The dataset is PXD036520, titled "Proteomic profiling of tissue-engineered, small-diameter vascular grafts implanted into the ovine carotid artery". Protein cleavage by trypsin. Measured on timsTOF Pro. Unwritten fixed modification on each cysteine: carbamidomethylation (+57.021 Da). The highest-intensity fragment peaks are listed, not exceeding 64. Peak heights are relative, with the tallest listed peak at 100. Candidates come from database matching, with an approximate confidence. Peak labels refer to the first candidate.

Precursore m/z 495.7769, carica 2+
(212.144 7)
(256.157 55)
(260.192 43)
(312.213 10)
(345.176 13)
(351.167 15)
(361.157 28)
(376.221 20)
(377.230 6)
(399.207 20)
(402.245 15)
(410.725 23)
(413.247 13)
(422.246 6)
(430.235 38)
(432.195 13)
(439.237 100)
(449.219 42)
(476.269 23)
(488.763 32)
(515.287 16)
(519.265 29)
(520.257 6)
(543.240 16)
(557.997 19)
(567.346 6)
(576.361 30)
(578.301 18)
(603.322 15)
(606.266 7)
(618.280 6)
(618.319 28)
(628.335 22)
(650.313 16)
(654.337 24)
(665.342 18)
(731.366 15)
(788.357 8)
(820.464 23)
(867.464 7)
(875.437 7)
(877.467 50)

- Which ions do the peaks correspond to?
  260.192 (y2), 476.269 (y4), 410.725 (y7^2), 877.467 (y8), 439.237 (y8^2), 515.287 (b5), 731.366 (b7), 430.235 (y8-H2O^2), 345.176 (internal DTK)

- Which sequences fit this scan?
  #1 IGDTKSEIK, fairly high

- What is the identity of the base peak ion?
  m/z 439.237: y8^2, the last 8 residues (GDTKSEIK), charge 2+.